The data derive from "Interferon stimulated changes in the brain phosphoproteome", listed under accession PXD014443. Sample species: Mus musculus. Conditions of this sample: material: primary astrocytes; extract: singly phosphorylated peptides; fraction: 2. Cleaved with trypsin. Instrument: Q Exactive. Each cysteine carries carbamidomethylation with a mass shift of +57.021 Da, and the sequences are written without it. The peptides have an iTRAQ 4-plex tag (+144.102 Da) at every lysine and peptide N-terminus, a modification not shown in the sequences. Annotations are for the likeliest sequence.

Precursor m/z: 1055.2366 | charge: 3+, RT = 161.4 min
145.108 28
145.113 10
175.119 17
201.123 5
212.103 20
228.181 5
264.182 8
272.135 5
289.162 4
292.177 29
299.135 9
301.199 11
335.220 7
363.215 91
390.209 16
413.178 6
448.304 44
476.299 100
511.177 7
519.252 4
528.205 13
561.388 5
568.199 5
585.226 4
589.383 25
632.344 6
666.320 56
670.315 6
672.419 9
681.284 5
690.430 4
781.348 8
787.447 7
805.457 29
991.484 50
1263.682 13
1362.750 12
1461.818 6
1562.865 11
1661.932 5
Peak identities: [(476.30, "b3"), (363.22, "b2"), (666.32, "y5"), (991.48, "y8"), (448.30, "a3"), (292.18, "b1"), (805.46, "b6"), (145.11, "cleaved tag"), (589.38, "b4"), (212.10, "int(PN)"), (175.12, "y1"), (390.21, "y3"), (528.21, "int(PNSND)"), (1263.68, "y9"), (1362.75, "y10"), (1562.87, "y12"), (299.14, "int(PNS)"), (672.42, "b5-H2O"), (264.18, "a1"), (781.35, "y6"), (787.45, "b6-H2O"), (335.22, "a2"), (413.18, "int(PNSN)"), (632.34, "y9 2+"), (1461.82, "y11"), (561.39, "a4"), (201.12, "int(VT)"), (1661.93, "y13"), (272.14, "y2-NH3"), (690.43, "b5"), (519.25, "y4"), (585.23, "int(PNSNDG)"), (289.16, "y2")]
Peptide: FAILTDPNSNDGLVTVVKPIDFETNR 0.99
Mods: only the fixed ones; Calculated monoisotopic mass: 3162.6805 Da; Cleavages seen: 18 of 25; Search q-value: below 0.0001